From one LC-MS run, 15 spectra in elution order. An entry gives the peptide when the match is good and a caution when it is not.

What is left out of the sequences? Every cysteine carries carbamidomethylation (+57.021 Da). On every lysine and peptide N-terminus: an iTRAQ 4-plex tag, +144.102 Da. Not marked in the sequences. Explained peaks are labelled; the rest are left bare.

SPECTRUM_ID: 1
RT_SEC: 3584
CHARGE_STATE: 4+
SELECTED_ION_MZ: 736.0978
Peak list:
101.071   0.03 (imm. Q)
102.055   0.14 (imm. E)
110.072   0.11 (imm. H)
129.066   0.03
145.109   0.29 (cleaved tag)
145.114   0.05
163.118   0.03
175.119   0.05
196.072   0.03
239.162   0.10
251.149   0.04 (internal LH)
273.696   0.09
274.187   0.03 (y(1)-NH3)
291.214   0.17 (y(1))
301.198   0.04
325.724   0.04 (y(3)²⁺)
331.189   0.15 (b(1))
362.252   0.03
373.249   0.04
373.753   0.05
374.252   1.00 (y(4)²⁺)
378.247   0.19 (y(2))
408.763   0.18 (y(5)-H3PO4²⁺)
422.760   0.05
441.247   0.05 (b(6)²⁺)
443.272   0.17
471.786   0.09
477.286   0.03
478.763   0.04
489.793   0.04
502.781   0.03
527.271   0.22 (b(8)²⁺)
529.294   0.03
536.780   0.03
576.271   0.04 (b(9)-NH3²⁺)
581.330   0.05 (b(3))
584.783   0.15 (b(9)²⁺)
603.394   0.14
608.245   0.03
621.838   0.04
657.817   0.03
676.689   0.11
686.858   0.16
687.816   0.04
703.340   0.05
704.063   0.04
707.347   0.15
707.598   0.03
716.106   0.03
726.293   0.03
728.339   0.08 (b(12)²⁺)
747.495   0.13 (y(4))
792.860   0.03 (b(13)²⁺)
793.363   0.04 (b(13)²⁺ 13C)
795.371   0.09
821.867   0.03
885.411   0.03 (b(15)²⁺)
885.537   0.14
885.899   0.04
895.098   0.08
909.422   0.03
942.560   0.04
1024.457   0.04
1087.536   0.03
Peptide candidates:
1) WLHSGRGDDASEEGQNGSS(ph)PKSK: 95%
Bonds covered: 12 of 22
Protein match: Alpha-adducin (Add1, Q9QYC0)
Protein positions: 447-469

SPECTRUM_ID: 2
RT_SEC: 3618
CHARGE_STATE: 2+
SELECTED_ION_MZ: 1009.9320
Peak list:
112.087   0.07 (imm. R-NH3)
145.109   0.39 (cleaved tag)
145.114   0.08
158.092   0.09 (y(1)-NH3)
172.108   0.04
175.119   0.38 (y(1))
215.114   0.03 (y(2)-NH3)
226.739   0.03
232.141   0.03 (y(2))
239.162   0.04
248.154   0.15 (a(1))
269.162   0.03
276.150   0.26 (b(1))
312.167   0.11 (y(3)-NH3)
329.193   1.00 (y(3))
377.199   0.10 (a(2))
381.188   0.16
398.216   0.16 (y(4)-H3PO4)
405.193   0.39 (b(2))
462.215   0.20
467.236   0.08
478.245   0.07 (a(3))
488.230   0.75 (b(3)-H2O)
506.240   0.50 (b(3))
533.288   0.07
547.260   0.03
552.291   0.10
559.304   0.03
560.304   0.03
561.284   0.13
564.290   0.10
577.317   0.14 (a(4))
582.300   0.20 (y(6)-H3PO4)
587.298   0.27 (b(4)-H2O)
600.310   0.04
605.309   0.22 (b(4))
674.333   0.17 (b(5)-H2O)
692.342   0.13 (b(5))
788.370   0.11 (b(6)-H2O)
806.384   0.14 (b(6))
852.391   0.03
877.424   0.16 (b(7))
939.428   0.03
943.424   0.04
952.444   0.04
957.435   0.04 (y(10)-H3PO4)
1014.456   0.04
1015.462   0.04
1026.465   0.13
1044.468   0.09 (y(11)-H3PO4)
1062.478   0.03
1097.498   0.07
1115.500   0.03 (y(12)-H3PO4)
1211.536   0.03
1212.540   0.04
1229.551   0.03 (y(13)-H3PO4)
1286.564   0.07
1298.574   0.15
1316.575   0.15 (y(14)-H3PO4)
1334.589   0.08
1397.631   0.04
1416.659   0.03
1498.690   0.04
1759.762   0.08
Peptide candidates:
1) METVSNASSSSNPSS(ph)PGR: 75%
2) METVSNASS(ph)SSNPSSPGR: 10%
3) METVSNASSSS(ph)NPSSPGR: 5%
4) METVSNASSS(ph)SNPSSPGR: 5%
Positional isomers that this scan does not fully resolve.
Protein match: Sister chromatid cohesion protein PDS5 homolog B (Pds5b, Q4VA53)
Protein positions: 1152-1169

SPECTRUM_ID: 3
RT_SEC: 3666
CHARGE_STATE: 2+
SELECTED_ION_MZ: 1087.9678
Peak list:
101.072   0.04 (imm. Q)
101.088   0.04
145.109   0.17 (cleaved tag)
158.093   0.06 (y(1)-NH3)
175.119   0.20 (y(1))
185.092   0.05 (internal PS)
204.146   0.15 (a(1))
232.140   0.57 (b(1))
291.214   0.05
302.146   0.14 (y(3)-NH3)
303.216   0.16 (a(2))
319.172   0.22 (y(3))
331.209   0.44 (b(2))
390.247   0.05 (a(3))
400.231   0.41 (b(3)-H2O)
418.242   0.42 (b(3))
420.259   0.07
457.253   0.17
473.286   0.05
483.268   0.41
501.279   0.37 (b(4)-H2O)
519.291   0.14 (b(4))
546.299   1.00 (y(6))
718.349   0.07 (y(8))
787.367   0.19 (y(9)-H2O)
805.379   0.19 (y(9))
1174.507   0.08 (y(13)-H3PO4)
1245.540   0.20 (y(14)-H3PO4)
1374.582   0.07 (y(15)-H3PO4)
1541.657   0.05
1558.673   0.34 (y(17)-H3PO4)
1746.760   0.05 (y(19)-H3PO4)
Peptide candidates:
1) SVSTPSEAGS(ph)QDSGDGAVGSR: 65%
2) SVSTPSEAGSQDS(ph)GDGAVGSR: 30%
Positional isomers that this scan does not fully resolve.
Protein match: Cytoplasmic dynein 1 intermediate chain 2 (Dync1i2, O88487)
Protein positions: 86-106

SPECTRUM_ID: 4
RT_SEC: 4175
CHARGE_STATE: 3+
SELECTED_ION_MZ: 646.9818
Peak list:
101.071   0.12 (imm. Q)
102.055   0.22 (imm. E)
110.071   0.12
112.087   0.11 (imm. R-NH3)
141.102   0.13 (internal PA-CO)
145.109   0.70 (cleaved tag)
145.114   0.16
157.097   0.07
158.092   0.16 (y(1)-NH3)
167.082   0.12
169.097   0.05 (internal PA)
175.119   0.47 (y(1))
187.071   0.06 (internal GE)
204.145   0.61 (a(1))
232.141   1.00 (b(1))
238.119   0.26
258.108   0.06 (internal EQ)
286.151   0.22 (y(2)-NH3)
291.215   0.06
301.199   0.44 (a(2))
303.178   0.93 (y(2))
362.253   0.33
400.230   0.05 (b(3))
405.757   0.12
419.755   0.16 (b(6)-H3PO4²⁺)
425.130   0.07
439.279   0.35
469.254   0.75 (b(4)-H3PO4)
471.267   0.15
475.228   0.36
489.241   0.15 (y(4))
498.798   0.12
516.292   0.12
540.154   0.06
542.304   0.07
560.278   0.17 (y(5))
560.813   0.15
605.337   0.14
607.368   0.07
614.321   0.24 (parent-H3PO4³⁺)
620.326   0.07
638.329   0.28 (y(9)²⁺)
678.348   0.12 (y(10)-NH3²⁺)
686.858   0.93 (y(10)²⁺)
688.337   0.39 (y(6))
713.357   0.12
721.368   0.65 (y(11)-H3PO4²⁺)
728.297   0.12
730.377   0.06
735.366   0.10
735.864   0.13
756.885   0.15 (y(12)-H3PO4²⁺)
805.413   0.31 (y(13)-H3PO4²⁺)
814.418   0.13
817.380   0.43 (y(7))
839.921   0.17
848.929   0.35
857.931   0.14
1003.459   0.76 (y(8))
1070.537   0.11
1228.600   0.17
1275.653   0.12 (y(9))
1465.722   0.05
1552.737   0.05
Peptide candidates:
1) SPAS(ph)PKWEQAGEQR: 99%
Bonds covered: 11 of 13
Protein match: Nestin (Nes, Q6P5H2)
Protein positions: 1562-1575

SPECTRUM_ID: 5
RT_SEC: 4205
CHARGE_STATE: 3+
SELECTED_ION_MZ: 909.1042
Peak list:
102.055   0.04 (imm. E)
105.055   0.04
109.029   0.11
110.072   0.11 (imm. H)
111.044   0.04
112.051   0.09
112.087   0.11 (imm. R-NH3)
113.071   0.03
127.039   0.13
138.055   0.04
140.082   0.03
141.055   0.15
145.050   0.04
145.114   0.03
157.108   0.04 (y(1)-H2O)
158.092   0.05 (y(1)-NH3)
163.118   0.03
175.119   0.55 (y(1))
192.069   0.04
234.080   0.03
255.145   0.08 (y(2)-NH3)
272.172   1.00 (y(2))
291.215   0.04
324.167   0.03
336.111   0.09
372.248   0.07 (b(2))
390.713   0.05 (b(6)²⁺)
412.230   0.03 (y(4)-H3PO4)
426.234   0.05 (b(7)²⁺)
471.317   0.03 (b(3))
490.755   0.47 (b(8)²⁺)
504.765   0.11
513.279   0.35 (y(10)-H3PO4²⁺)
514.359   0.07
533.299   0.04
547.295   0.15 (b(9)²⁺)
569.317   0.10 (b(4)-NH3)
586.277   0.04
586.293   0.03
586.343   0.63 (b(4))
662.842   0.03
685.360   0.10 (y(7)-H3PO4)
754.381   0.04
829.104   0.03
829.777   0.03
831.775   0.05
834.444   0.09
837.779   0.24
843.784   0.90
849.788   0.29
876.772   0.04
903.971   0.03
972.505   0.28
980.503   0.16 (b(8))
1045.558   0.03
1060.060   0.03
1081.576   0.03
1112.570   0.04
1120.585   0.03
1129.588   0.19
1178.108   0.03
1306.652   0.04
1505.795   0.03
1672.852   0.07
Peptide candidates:
1) ARVDHGAEIITQS(ph)PSRSSVAS(ph)PR: 65%
2) ARVDHGAEIIT(ph)QSPSRSSVAS(ph)PR: 15%
3) ARVDHGAEIITQSPS(ph)RSSVAS(ph)PR: 5%
Positional isomers that this scan does not fully resolve.
Protein match: Microtubule-associated protein 2 (Map2, P20357)
Protein positions: 1771-1793

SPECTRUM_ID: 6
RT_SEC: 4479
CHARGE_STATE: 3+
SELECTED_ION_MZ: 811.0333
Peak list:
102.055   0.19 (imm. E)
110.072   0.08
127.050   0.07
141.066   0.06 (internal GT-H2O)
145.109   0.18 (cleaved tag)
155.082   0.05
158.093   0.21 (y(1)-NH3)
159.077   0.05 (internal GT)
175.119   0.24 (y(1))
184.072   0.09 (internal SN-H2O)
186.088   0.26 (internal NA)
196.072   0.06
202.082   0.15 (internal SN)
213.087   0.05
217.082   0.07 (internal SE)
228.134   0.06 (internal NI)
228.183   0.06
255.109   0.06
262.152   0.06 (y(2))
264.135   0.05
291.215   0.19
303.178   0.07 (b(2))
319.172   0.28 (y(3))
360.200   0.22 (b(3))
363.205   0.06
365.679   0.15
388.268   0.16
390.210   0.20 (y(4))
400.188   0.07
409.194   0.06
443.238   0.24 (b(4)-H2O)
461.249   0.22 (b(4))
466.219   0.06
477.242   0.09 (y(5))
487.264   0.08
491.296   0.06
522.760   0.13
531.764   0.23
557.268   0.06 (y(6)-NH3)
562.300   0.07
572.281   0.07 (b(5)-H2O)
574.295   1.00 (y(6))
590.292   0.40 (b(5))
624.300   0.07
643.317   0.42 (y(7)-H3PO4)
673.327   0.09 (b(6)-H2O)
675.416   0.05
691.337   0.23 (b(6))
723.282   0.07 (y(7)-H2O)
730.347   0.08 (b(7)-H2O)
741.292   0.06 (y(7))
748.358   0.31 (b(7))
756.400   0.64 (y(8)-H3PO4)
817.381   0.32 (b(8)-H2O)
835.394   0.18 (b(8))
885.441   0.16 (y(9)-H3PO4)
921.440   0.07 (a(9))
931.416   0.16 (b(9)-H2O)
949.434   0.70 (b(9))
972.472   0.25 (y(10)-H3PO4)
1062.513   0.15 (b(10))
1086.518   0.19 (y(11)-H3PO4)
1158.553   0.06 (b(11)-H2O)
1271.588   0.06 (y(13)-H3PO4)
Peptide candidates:
1) SAGTETGSNINANSELS(ph)PSAGSR: 99%
Bonds covered: 16 of 22
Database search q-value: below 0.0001
Protein match: Sister chromatid cohesion protein PDS5 homolog A (Pds5a, Q6A026)
Protein positions: 1158-1180

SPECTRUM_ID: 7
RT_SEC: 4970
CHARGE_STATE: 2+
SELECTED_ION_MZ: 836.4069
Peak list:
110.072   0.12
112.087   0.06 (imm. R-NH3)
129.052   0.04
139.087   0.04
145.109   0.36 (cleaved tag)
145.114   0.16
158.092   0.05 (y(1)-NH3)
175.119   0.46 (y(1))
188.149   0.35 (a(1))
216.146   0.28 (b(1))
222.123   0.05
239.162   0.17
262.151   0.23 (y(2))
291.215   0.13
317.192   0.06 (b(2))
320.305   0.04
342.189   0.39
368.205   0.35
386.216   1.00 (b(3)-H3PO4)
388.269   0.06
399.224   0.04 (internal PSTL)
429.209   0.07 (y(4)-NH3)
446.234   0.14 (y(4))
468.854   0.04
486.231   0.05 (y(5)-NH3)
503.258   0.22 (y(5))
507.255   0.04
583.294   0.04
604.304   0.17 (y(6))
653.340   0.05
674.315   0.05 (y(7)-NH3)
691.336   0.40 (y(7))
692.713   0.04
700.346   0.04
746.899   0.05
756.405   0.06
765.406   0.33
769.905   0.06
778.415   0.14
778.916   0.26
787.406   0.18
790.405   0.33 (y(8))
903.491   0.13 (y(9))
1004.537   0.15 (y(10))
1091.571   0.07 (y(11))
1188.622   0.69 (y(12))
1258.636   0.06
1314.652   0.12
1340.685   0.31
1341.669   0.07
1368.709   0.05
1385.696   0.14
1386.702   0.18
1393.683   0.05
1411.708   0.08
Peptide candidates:
1) ATS(ph)PSTLVSTGPSSR: 99%
Bonds covered: 13 of 14
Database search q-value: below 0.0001
Protein match: Microtubule-associated protein 4 (Map4, P27546)
Protein positions: 783-797

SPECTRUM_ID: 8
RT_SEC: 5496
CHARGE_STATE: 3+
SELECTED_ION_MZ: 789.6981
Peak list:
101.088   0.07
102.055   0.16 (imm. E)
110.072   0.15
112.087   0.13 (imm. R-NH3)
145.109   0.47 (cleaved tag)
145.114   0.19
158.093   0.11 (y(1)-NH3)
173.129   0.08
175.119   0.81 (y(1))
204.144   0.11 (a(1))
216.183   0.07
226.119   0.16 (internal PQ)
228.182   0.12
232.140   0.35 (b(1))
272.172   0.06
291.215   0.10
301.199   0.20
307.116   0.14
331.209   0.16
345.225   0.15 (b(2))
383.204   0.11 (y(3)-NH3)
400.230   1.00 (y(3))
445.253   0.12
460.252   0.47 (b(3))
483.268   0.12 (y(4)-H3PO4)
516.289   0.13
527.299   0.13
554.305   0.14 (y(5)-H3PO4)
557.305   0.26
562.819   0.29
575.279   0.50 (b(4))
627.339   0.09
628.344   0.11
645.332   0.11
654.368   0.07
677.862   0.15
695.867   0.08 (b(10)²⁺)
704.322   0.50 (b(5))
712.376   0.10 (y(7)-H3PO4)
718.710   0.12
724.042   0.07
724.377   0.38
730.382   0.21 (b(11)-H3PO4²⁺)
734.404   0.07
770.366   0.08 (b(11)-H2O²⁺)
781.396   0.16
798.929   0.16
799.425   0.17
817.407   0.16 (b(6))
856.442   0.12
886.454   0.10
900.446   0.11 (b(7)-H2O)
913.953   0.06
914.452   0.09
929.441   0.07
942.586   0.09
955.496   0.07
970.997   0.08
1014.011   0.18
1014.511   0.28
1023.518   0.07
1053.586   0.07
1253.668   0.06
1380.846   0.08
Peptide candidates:
1) SIDDEITEAKS(ph)GTAT(ph)PQR: 95%
Bonds covered: 9 of 17
Protein match: 5'-AMP-activated protein kinase catalytic subunit alpha-1 (Prkaa1, Q5EG47)
Protein positions: 476-493

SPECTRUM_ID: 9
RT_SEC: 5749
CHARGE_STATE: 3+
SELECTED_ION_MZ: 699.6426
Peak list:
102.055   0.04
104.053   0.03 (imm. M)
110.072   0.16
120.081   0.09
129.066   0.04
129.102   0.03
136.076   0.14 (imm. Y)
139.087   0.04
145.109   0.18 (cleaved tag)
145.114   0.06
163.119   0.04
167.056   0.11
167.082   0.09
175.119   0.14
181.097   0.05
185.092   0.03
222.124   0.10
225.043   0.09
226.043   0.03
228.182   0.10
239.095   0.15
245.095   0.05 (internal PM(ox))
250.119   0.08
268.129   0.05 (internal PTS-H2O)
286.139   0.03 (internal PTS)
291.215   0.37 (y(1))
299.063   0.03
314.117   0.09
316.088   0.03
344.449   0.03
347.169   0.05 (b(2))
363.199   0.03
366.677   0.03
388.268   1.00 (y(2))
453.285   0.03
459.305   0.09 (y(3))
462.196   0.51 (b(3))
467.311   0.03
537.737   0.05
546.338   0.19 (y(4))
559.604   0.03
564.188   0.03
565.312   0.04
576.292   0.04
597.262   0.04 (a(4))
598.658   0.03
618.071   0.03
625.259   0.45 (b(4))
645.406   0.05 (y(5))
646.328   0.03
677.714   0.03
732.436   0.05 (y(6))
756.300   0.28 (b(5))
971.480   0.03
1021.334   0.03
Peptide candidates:
1) SDDYMPM(ox)S(ph)PTSVSAPK: 95%
Bonds covered: 10 of 15
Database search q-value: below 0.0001
Protein match: Insulin receptor substrate 2 (Irs2, P81122)
Protein positions: 668-683

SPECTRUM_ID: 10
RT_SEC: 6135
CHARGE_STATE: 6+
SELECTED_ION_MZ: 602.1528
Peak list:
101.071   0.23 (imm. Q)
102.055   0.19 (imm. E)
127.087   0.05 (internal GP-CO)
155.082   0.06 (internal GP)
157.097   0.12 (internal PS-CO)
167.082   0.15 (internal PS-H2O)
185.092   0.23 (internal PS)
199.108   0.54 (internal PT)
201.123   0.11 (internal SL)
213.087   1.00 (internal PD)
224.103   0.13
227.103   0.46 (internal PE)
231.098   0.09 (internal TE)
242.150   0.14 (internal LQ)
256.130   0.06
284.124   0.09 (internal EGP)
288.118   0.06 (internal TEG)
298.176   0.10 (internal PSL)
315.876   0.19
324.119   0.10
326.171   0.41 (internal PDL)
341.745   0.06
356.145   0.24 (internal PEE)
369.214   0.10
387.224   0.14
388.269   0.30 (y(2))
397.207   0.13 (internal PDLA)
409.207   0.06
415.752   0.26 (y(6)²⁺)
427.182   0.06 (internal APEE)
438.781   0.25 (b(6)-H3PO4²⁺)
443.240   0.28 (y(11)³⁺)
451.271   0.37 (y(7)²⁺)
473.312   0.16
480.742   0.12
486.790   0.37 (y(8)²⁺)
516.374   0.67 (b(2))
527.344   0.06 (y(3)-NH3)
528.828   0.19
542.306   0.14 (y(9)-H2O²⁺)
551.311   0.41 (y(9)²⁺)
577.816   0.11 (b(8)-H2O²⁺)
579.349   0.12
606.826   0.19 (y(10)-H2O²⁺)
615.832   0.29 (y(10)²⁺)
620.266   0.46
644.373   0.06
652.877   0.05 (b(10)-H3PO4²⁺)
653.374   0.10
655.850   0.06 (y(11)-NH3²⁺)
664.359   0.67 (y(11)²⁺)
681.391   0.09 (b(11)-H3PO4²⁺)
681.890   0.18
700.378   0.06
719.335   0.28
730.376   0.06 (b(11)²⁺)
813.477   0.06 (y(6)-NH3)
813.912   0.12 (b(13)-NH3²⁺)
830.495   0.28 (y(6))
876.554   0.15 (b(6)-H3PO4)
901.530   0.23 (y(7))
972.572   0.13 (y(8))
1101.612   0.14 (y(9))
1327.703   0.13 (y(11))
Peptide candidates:
1) VKPPPS(ph)PTTEGPSLQPDLAPEEAAGTQRPK: 90%
Bonds covered: 9 of 29
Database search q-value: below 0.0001
Protein match: PALM2-AKAP2 fusion protein (Pakap, O54931)
Protein positions: 990-1019

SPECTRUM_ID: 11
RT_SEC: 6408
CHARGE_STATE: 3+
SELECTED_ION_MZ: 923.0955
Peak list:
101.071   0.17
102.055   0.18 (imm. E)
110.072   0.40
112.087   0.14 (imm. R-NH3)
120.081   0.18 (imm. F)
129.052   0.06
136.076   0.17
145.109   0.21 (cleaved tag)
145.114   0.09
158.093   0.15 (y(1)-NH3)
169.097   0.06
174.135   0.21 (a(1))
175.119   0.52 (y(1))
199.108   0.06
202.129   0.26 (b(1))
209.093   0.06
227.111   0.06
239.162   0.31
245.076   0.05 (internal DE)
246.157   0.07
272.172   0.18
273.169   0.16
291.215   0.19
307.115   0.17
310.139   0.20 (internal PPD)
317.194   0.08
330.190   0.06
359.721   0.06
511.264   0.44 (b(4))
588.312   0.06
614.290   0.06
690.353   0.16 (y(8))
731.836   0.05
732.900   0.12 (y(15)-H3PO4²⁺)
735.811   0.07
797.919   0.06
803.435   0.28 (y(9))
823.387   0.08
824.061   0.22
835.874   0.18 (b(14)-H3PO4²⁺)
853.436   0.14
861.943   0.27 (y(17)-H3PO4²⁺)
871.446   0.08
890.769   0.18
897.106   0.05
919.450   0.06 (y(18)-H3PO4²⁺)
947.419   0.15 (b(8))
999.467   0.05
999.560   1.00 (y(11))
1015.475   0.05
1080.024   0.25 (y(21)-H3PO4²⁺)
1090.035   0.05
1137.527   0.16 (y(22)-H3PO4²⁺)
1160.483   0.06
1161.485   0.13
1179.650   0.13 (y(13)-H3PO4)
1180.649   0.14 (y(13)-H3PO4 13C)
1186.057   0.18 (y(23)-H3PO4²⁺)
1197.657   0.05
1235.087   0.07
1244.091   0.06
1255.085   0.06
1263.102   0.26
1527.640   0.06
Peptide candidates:
1) GPPDFSSDEEREPT(ph)PVLGSGASVGR: 98%
Bonds covered: 7 of 24
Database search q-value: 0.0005
Protein match: Lamina-associated polypeptide 2, isoforms alpha/zeta (Tmpo, Q61033)
Protein positions: 61-85

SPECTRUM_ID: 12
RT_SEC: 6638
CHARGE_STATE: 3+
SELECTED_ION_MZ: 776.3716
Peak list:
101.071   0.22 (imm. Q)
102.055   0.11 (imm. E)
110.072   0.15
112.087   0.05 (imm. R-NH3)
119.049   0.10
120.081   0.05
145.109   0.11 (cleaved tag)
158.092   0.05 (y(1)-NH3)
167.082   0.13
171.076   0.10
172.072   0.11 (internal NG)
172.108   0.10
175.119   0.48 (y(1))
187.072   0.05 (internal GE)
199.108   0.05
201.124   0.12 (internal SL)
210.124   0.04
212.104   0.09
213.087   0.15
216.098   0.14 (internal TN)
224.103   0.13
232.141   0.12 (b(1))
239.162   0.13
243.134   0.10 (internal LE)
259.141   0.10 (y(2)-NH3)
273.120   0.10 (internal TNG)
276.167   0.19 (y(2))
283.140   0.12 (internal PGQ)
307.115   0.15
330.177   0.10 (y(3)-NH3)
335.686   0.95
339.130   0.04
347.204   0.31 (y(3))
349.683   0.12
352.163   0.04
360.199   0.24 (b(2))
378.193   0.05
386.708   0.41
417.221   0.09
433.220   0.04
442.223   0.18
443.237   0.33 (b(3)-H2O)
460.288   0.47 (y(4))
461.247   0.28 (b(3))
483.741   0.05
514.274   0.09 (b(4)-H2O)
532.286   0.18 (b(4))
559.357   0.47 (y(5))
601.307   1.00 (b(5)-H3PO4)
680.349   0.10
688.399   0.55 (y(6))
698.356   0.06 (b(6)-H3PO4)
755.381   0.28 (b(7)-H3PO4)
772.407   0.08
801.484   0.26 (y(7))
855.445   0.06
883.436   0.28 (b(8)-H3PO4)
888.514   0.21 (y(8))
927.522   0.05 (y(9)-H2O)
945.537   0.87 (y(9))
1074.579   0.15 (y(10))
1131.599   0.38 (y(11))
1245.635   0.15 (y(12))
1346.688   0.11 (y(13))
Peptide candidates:
1) SQTAS(ph)PGQTNGEGSLEVLATR: 99%
Bonds covered: 17 of 20
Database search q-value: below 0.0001
Protein match: PDZ and LIM domain protein 2 (Pdlim2, Q8R1G6)
Protein positions: 83-103

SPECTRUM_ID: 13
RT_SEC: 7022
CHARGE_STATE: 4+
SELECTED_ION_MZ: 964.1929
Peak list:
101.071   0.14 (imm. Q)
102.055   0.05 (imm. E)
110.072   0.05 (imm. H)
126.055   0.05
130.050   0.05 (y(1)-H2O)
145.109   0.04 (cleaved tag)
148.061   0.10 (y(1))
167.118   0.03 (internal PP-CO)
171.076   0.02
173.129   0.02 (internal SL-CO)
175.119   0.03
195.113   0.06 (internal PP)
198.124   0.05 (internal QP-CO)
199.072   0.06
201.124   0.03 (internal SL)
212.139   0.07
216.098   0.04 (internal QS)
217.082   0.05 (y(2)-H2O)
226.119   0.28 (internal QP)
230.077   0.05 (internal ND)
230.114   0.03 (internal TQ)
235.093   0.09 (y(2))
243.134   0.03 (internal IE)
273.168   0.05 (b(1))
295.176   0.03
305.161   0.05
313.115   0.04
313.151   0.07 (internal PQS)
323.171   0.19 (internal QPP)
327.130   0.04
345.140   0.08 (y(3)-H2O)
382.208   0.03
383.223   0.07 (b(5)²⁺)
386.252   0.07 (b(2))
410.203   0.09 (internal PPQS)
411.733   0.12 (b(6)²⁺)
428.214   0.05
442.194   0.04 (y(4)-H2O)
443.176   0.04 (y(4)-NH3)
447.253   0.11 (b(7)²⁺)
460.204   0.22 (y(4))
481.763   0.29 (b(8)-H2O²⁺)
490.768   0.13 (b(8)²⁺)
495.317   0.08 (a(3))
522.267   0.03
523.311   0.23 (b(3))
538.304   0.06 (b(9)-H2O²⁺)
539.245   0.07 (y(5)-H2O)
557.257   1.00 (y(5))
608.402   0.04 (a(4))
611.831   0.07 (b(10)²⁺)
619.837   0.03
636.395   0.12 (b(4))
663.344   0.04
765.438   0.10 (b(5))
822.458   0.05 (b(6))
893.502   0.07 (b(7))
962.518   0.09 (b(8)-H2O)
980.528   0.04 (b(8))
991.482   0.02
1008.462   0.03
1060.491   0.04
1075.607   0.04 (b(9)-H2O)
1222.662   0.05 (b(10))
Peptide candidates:
1) QLHIEGASLELSDDDTESKTS(ph)DVNDTQPPQSE: 25%
2) QLHIEGASLELSDDDTES(ph)KTSDVNDTQPPQSE: 20%
3) QLHIEGASLELS(ph)DDDTESKTSDVNDTQPPQSE: 15%
4) QLHIEGASLELSDDDTESKT(ph)SDVNDTQPPQSE: 10%
Positional isomers that this scan does not fully resolve.

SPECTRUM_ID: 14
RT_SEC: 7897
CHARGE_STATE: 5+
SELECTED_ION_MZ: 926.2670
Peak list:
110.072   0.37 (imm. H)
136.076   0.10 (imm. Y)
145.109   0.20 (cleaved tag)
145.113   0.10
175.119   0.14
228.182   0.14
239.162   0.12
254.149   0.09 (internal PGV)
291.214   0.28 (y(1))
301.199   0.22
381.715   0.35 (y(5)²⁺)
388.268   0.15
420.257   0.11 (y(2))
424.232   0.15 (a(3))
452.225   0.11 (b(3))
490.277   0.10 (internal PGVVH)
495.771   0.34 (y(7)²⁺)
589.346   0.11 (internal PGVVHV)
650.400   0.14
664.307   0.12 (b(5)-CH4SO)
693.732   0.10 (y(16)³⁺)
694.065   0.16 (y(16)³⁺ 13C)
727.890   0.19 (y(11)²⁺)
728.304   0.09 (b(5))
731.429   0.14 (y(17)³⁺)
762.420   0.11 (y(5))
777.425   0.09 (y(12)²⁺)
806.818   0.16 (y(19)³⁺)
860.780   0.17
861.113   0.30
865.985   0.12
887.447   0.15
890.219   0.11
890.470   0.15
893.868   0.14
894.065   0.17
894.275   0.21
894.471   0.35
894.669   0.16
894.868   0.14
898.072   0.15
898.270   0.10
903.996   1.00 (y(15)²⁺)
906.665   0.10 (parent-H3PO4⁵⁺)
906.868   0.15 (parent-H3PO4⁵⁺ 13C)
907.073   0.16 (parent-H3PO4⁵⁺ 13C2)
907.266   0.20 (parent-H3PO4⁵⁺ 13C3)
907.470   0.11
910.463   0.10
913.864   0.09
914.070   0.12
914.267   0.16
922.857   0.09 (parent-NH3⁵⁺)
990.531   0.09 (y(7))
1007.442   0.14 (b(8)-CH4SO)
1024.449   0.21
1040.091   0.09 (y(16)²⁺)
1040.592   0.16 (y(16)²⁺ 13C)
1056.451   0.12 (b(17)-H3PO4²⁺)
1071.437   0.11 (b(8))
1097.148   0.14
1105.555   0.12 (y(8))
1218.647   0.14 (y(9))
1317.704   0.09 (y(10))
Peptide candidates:
1) GSYM(ox)EVEDNRS(ph)QVETEDLILKPGVVHVIDIDRGEEK: 55%
2) GSYM(ox)EVEDNRSQVET(ph)EDLILKPGVVHVIDIDRGEEK: 35%
Positional isomers that this scan does not fully resolve.
Protein match: Aquaporin-4 (Aqp4, P55088)
Protein positions: 275-310

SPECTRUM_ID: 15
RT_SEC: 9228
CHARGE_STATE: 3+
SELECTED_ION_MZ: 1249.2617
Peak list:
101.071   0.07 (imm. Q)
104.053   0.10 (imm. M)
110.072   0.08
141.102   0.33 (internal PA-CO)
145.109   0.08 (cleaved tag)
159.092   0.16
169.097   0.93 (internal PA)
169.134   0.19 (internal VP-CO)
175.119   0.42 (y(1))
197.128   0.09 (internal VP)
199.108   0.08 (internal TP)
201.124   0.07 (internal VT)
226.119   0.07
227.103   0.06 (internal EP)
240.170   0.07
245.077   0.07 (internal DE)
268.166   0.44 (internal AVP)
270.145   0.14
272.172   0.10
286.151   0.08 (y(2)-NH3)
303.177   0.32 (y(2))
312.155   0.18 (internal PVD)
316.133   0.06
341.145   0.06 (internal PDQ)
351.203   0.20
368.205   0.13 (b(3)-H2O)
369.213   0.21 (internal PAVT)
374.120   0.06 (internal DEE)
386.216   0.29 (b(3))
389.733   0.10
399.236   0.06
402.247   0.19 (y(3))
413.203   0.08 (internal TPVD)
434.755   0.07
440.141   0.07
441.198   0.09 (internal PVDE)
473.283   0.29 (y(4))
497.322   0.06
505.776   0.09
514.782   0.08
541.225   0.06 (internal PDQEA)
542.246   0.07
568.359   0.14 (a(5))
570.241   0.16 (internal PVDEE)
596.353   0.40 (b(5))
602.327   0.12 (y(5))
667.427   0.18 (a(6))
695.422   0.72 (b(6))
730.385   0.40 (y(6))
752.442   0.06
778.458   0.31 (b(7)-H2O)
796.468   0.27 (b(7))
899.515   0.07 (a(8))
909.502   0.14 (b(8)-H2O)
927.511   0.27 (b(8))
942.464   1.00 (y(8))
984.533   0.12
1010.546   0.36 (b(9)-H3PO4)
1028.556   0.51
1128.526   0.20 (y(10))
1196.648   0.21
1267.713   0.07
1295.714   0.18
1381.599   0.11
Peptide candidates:
1) GPSPLVTMT(ph)P(ox)AVPAVTPVDEESSDGEPDQEAVQR: 30%
2) GPSPLVTMT(ph)PAVP(ox)AVTPVDEESSDGEPDQEAVQR: 30%
3) GPSPLVTMT(ph)PAVPAVTP(ox)VDEESSDGEPDQEAVQR: 25%
4) GPSPLVTM(ox)T(ph)PAVPAVTPVDEESSDGEPDQEAVQR: 5%
Positional isomers that this scan does not fully resolve.
Protein match: Serine/threonine-protein kinase SIK3 (Sik3, Q6P4S6)
Protein positions: 570-603

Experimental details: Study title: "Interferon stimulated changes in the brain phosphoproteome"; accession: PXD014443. The sample originates from Mus musculus. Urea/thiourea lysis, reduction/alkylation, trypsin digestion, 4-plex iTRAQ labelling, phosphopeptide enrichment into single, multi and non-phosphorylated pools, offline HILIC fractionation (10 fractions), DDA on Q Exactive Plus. Conditions of this sample: material: primary astrocytes; extract: singly phosphorylated peptides; fraction: 2. Protease for the digest: trypsin.